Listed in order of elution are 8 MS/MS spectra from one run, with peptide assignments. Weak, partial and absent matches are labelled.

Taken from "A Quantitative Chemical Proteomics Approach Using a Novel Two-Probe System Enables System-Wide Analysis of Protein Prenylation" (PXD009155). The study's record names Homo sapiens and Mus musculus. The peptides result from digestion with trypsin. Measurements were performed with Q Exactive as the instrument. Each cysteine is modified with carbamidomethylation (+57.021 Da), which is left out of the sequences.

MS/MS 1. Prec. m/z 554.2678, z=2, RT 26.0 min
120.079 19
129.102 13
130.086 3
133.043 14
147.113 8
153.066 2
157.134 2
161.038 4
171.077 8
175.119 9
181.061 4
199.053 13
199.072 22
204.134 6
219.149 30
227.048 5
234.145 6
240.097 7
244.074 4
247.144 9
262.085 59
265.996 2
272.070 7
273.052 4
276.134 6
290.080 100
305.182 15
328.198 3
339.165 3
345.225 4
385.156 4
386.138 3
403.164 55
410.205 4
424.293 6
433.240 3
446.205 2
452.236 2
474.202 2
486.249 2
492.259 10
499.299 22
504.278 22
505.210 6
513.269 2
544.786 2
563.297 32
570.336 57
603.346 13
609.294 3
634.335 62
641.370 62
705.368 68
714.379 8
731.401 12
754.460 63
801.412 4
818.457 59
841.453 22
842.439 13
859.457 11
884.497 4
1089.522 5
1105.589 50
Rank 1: CELAAAM(ox)K(ac)R
Match probability: 90%
Mass error: -0.2 ppm | Share of listed intensity explained: 64% | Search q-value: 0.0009 | Residues whose order the peaks leave open: C1-E2
Ions assigned: 133.043: a1+, 175.119: y1+, 262.085: a2+, 272.070: b2-H2O+, 290.080: b2+, 328.198: y2-NH3+, 345.225: y2+, 385.156: b3-H2O+, 403.164: b3+, 446.205: a4+, 474.202: b4+, 492.259: y3+, 499.299: y4-CH4SO+, 563.297: y4+, 570.336: y5-CH4SO+, 634.335: y5+, 641.370: y6-CH4SO+, 705.368: y6+, 754.460: y7-CH4SO+, 818.457: y7+

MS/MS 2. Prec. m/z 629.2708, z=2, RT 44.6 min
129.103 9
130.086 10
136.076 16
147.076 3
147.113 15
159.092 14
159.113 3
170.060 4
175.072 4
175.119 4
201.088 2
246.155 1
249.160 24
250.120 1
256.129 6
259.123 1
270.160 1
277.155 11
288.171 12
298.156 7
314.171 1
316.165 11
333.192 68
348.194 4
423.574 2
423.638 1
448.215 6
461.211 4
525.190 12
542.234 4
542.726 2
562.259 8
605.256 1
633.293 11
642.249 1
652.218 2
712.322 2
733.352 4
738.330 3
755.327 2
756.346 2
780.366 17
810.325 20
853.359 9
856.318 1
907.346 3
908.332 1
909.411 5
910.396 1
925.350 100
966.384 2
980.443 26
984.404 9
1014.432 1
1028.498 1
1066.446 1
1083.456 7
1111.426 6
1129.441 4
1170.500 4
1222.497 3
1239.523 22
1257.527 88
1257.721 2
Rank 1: SSVNDIGDDWK and a sodium ion in place of a proton (+21.982 Da), position not fixed by the fragments
Match probability: 90%
Ions assigned: 129.103: y1-H2O+, 130.086: y1-NH3+, 147.076: a2+, 147.113: y1+, 159.092: immonium W, 175.072: b2+, 256.129: b3-H2O+, 316.165: y2-NH3+, 333.192: y2+, 448.215: y3+, 525.190: b5+, 542.234: y9++, 733.352: y6+, 810.325: b8+, 907.346: b9-H2O+, 908.332: b9-NH3+, 925.350: b9+, 966.384: y8-H2O+, 984.404: y8+, 1066.446: y9-NH3+, 1083.456: y9+, 1111.426: b10+, 1170.500: y10+, 1257.527: prec+

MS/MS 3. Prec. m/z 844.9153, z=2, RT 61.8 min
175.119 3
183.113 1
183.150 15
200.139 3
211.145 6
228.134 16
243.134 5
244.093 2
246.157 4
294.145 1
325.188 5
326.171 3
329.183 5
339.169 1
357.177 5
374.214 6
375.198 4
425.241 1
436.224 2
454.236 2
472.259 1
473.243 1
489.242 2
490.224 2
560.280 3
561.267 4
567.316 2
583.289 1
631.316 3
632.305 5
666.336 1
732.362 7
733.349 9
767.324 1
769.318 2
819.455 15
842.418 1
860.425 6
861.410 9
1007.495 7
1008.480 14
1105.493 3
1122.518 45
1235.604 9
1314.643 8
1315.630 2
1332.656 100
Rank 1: GGLEPIN(deam)FQTAADQAR
Match probability: 70%
Close rivals: GGLEPINFQ(deam)TAADQAR (confidence 15%); GGLEPINFQTAADQ(deam)AR (confidence 10%)
Too few site-determining ions to place the modification firmly.
Ions assigned under the best match: 175.119: y1+, 183.150: int(PI-CO), 200.139: a3+, 211.145: int(PI), 228.134: b3+, 243.134: int(LE), 244.093: int(DQ), 246.157: y2+, 326.171: int(PIN(deam)), 329.183: a4+, 339.169: b4-H2O+, 357.177: b4+, 374.214: y3+, 436.224: b5-H2O+, 454.236: b5+, 473.243: int(PIN(deam)F), 489.242: y4+, 560.280: y5+, 567.316: b6+, 631.316: y6+, 732.362: y7+, 842.418: y8-H2O+, 860.425: y8+, 1007.495: y9+, 1105.493: y10-NH3+, 1122.518: y10+, 1235.604: y11+, 1314.643: y12-H2O+, 1315.630: b13+, 1332.656: y12+

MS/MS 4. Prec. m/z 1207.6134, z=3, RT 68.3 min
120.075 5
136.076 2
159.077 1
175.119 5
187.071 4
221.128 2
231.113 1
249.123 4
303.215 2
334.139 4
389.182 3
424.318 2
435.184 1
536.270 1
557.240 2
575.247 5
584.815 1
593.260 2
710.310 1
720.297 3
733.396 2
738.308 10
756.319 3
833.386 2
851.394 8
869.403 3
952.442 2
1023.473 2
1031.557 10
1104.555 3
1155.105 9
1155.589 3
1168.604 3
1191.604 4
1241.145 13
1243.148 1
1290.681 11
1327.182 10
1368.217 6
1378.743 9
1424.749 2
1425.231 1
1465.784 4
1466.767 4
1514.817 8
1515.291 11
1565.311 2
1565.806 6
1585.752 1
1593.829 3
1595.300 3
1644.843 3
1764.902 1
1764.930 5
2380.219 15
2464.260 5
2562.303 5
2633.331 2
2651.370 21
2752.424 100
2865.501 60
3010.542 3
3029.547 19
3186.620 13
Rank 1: GEFTGTYITAVTATSNEIK(ac)ESPLHGTQNTINKR
Match probability: 85%
Close rivals: other (confidence 15%)
Mass error: +1.8 ppm | Share of listed intensity explained: 80% | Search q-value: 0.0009 | Residues whose order the peaks leave open: G1-E2, T14-I18, K19-E20, P22-L23, G25-N31
Ions assigned: 136.076: immonium Y, 159.077: a2+, 175.119: y1+, 187.071: b2+, 221.128: int(FT-CO), 231.113: int(FT-H2O), 249.123: int(FT), 303.215: y2+, 334.139: b3+, 435.184: b4+, 575.247: b6-H2O+, 584.815: y10++, 593.260: b6+, 733.396: y13++, 738.308: b7-H2O+, 756.319: b7+, 851.394: b8-H2O+, 869.403: b8+, 952.442: b9-H2O+, 1023.473: b10-H2O+, 1031.557: y9+, 1155.105: y20++, 1168.604: y10+, 1241.145: y22++, 1290.681: y23++, 1368.217: y25-NH3++, 1378.743: y12+, 1424.749: y26-NH3++, 1465.784: y13+, 1565.311: y28++, 1565.806: y28++ M+1, 1593.829: y29++, 1764.930: y15+, 2380.219: y21+, 2464.260: y22-NH3+, 2562.303: y23-H2O+, 2633.331: y24-H2O+, 2651.370: y24+, 2752.424: y25+, 2865.501: y26+, 3010.542: y27-H2O+, 3186.620: y29+

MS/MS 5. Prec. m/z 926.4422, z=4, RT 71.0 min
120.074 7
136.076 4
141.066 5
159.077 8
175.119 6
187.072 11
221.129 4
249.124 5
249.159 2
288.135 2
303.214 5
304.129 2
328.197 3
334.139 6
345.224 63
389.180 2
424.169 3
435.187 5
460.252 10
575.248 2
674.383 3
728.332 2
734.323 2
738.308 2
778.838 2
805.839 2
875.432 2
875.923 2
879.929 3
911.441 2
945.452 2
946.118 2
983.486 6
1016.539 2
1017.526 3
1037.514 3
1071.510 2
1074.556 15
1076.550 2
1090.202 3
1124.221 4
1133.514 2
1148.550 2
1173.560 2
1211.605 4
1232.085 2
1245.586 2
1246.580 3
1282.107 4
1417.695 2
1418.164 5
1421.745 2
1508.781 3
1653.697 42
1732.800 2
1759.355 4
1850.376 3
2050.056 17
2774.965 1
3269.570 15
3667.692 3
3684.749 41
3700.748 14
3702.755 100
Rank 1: unassigned

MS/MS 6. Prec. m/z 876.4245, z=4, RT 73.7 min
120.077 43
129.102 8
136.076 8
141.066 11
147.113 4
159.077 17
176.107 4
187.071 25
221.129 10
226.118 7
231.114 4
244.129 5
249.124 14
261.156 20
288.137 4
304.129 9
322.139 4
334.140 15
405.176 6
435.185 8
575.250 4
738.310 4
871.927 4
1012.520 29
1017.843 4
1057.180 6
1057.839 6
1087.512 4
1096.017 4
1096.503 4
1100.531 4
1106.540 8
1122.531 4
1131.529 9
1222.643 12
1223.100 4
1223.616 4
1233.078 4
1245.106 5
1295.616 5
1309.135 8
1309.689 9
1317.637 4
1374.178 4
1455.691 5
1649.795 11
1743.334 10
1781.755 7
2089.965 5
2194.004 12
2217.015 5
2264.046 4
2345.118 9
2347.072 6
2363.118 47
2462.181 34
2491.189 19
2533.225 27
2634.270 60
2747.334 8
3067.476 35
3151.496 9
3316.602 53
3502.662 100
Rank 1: GEFTGTYITAVTATS(ph)NEIKESPLHGTQNTINK
Match probability: 50%
Close rivals: GEFTGTYITAVTATSNEIKES(ph)PLHGTQNTINK (confidence 25%); GEFTGTYITAVTAT(ph)SNEIKESPLHGTQNTINK (confidence 20%)
Too few site-determining ions to place the modification firmly.
Ions assigned under the best match: 129.102: y1-H2O+, 136.076: immonium Y, 147.113: y1+, 159.077: a2+, 187.071: b2+, 221.129: int(FT-CO), 231.114: int(FT-H2O), 244.129: y2-NH3+, 249.124: int(FT), 261.156: y2+, 304.129: int(GTY-H2O), 322.139: int(GTY), 334.140: b3+, 435.185: b4+, 575.250: b6-H2O+, 738.310: b7-H2O+, 871.927: prec-H2O++++, 1012.520: y9+, 1057.180: y29+++, 1087.512: y19-NH3++, 1096.017: y19++, 1122.531: b11-H2O+, 1131.529: y20++, 1222.643: y11+, 1223.100: y22-NH3++, 1223.616: b12-H2O+, 1309.135: y24-NH3++, 1309.689: y12+, 1317.637: y24++, 1374.178: y25++, 1455.691: y26++, 1649.795: y30-H2O++, 2089.965: y18+, 2194.004: b20+, 2345.118: y21-H2O+, 2363.118: y21+, 2462.181: y22+, 2491.189: b23+, 2533.225: y23+, 2634.270: y24+, 2747.334: y25+, 3151.496: y29-H2O+, 3316.602: y30+, 3502.662: prec+

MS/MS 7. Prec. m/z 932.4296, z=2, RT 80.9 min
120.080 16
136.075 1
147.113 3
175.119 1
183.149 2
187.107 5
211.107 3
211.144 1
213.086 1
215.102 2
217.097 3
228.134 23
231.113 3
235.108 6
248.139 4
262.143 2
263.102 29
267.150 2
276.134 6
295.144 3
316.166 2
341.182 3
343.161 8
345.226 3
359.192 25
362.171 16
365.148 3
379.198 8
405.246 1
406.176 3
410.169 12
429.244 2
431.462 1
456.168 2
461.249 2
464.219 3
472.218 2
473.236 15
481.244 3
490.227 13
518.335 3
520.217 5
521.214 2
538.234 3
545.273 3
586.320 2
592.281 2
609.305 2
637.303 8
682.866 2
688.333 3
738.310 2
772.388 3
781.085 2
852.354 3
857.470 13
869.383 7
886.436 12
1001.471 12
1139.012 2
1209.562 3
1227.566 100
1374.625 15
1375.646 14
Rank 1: FDVQFPEN(deam)NWINPDK
Match probability: 90%
Close rivals: FDVQFPENN(deam)WINPDK (confidence 10%)
Too few site-determining ions to place the modification firmly.
Mass error: -1.5 ppm | Share of listed intensity explained: 72% | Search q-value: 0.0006 | Residues whose order the peaks leave open: F1-D2, P6-E7
Ions assigned under the best match: 120.080: immonium F, 147.113: y1+, 187.107: int(DV-CO), 213.086: int(PD), 215.102: int(DV), 228.134: int(VQ), 235.108: a2+, 248.139: int(QF-CO), 262.143: y2+, 263.102: b2+, 276.134: int(QF), 341.182: y3-H2O+, 343.161: int(DVQ), 359.192: y3+, 362.171: b3+, 472.218: b4-H2O+, 473.236: y4+, 490.227: b4+, 586.320: y5+, 609.305: a5+, 637.303: b5+, 772.388: y6+, 886.436: y7+, 1001.471: y8+, 1209.562: y10-H2O+, 1227.566: y10+, 1374.625: y11+

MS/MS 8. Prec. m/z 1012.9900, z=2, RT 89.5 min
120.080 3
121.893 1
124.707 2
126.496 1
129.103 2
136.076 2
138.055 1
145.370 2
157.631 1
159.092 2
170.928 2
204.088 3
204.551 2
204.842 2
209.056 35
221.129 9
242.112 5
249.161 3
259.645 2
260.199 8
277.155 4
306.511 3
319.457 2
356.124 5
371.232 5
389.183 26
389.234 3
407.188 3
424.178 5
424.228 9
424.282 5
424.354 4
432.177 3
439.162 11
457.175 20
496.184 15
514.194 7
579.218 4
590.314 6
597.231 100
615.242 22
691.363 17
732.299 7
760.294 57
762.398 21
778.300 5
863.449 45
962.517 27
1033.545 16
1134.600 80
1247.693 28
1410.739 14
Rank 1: GEFTGTYITAVTATSNEIK with a sodium ion in place of a proton (+21.982 Da) (unlocalised)
Match probability: 90%
Ions assigned: 120.080: immonium F, 129.103: y1-H2O+, 136.076: immonium Y, 209.056: b2+, 249.161: int(YI-CO), 260.199: y2+, 277.155: int(YI), 356.124: b3+, 371.232: y3-H2O+, 389.234: y3+, 439.162: b4-H2O+, 457.175: b4+, 496.184: b5-H2O+, 514.194: b5+, 590.314: y5+, 597.231: b6-H2O+, 615.242: b6+, 691.363: y6+, 760.294: b7-H2O+, 762.398: y7+, 778.300: b7+, 863.449: y8+, 962.517: y9+, 1033.545: y10+, 1134.600: y11+, 1247.693: y12+, 1410.739: y13+